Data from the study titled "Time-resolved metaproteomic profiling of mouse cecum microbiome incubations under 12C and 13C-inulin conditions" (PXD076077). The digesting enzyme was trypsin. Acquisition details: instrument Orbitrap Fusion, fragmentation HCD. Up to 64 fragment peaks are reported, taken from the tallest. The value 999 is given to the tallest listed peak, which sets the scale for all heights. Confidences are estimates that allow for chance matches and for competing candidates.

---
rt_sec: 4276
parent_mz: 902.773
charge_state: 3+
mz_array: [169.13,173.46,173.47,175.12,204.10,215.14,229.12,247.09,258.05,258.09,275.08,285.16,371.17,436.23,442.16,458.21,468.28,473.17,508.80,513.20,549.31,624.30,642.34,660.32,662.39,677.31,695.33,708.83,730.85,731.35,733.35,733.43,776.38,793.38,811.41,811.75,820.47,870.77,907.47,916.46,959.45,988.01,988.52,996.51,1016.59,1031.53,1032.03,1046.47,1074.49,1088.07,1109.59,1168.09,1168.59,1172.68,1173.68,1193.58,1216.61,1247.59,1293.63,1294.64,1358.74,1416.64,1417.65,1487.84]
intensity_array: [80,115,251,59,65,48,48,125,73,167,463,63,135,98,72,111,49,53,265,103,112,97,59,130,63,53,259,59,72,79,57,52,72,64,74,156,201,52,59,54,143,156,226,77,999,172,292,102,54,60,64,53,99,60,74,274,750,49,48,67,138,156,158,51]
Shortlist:
1. NC(+57.02)PC(+57.02)ISPEFDKGEGVPVSAIIFGGR 99%
Molecular formula: C118H184N32O37S2 | Calculated mass: 2705.2942 Da | Intensity explained: 61% | Bond coverage: 14 of 24 | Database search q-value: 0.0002 | Observed mass: 2705.297 Da | Residues the ladder does not order: N1-C2, P7-K11, G12-E13, G14-V15, P16-V17, F22-G24
Peak identities:
175.12	y1+
247.09	a2+
258.05	b2-NH3+
258.09	int. C(+57.02)P
275.08	b2+
371.17	int. PC(+57.02)I
436.23	y4+
458.21	int. PC(+57.02)IS
468.28	int. PVSAI
508.80	y10++
549.31	y5+
662.39	y6+
733.43	y7+
811.41	y23+++
811.75	y23+++ isotope
820.47	y8+
988.01	y19++
988.52	y19++ isotope
1016.59	y10+
1031.53	y20++
1032.03	y20++ isotope
1088.07	y21++
1168.09	y22++
1168.59	y22++ isotope
1172.68	y12+
1173.68	y12+ isotope
1216.61	y23++
1358.74	y14+